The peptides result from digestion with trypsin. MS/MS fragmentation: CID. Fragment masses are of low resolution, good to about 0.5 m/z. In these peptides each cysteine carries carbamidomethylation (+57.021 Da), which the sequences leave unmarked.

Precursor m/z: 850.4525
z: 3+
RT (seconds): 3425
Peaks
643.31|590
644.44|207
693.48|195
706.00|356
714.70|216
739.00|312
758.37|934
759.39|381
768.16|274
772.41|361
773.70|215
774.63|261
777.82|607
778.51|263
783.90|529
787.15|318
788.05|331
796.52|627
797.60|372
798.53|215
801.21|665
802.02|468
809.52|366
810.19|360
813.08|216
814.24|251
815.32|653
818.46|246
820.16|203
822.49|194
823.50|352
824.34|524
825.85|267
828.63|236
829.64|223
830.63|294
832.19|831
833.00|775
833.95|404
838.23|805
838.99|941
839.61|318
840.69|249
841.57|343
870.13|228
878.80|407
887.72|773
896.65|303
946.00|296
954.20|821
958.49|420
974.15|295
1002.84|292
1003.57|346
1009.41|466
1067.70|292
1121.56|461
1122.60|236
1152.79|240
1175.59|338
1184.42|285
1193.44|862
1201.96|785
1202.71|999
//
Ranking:
1) KLSTNENTLTVGGLYTVDPQTAVK (0.90)
Molecular formula: C111H185N29O39
Theoretical neutral mass: 2548.3384 Da
Error: -1.1 ppm
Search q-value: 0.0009
Residues whose order the peaks leave open: K1-N5, E6-L14, T16-V17, P19-A22, V23-K24
Ions assigned: 643.31 (y6); 644.44 (y6 M+1); 758.37 (y7); 759.39 (y7 M+1); 796.52 (b15++); 896.65 (b17++); 954.20 (b18++); 958.49 (y9); 1003.57 (y19++); 1121.56 (y10); 1122.60 (y10 M+1); 1152.79 (b22++)